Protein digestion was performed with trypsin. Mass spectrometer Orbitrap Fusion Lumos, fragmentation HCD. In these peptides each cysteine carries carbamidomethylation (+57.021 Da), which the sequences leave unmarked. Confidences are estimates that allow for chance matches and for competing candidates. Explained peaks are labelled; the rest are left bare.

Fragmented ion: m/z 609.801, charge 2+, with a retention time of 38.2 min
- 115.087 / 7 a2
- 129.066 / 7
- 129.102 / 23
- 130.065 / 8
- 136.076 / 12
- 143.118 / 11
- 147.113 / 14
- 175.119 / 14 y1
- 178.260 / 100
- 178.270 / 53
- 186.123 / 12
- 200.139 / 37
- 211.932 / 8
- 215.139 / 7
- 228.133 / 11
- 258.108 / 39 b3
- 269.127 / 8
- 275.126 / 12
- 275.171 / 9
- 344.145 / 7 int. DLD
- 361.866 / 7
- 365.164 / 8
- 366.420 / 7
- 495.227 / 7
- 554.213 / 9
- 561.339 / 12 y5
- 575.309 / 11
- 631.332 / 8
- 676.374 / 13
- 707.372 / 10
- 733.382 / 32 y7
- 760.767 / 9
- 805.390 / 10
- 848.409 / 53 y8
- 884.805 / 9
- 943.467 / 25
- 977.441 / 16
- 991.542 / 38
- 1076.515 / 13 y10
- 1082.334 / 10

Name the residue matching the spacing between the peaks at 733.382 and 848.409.
With a residue mass of 115.027, aspartate (D) matches the gap of 115.027.

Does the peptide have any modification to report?
No, none.

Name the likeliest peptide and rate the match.
AADLDGDLTATR
Estimated confidence: 99%

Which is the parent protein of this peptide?
Reticulocalbin-1 (A0A2I3MHB3, Papio anubis), residues 177 to 188 (shared; other genes: 1).

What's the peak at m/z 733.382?
You are looking at y7 at m/z 733.382, which corresponds to the last 7 residues (GDLTATR), charge 1+.